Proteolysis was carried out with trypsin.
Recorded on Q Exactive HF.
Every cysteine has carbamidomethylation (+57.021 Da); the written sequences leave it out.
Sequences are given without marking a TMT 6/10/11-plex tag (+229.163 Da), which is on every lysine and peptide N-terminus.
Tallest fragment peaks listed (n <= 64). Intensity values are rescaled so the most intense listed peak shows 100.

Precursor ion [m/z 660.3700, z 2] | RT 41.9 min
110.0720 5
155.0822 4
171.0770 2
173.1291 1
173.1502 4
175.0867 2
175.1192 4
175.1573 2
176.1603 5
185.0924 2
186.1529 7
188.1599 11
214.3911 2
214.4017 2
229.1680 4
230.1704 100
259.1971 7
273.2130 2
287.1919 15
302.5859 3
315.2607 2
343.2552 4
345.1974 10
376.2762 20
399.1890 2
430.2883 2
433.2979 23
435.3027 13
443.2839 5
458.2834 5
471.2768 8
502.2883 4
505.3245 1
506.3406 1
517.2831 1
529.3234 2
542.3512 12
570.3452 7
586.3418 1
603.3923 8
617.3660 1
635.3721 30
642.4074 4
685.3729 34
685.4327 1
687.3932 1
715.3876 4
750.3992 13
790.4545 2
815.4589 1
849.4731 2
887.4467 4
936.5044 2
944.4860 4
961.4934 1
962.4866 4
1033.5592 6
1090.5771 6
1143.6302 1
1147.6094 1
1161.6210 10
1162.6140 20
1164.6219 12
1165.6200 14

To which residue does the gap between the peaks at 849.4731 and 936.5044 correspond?
Spacing 87.0313 -> serine (S), residue mass 87.0320.

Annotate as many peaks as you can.
230.1704 -> cleaved tag, 259.1971 -> a1, 287.1919 -> b1, 376.2762 -> y1, 399.1890 -> internal PSVD, 433.2979 -> y2, 443.2839 -> a3, 471.2768 -> b3, 517.2831 -> y7++, 542.3512 -> a4, 570.3452 -> b4, 617.3660 -> y3-H2O, 635.3721 -> y3, 685.3729 -> b5, 750.3992 -> y4, 849.4731 -> y5, 887.4467 -> b6, 936.5044 -> y6, 1033.5592 -> y7

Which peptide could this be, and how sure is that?
GPSVDW[+15.9949]GK
Assignment confidence: 0.90

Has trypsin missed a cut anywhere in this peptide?
The peptide contains none.

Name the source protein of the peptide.
UTP--glucose-1-phosphate uridylyltransferase (Ugp2, Q91ZJ5), residues 70 to 77.